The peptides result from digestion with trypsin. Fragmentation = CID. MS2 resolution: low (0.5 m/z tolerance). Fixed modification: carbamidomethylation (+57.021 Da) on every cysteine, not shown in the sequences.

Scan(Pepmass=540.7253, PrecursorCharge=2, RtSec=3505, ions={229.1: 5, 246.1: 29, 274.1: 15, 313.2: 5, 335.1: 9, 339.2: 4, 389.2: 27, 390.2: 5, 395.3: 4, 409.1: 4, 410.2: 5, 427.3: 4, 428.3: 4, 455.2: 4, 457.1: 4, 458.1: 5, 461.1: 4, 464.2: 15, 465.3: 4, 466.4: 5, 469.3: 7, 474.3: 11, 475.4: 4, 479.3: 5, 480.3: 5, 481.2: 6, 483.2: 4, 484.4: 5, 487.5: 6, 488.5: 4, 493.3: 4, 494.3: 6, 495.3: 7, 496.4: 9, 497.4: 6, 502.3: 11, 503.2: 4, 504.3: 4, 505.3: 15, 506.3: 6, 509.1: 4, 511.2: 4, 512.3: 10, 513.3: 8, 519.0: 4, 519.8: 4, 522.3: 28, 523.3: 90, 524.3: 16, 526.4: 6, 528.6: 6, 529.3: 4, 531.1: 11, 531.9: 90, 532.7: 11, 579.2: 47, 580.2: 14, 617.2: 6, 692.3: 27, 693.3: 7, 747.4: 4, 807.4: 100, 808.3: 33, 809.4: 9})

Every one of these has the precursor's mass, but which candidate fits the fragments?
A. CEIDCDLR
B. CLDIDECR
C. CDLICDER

B. For the b and y ions, the match counts are 2 for A, 10 for B and 5 for C.

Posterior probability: 99%
Assigned peaks: 335.1 -> y2 +CR, 464.2 -> y3 +E, 579.2 -> y4 +D, 692.3 -> y5 +I, 807.4 -> y6 +D, 274.1 -> b2 +CL, 389.2 -> b3 +D, 502.3 -> b4 +I, 617.2 -> b5 +D, 246.1 -> a2, 531.9 -> p-H2O++, 390.2 -> b3 M+1, 465.3 -> y3 M+1, 503.2 -> b4 M+1, 580.2 -> y4 M+1, 693.3 -> y5 M+1, 808.3 -> y6 M+1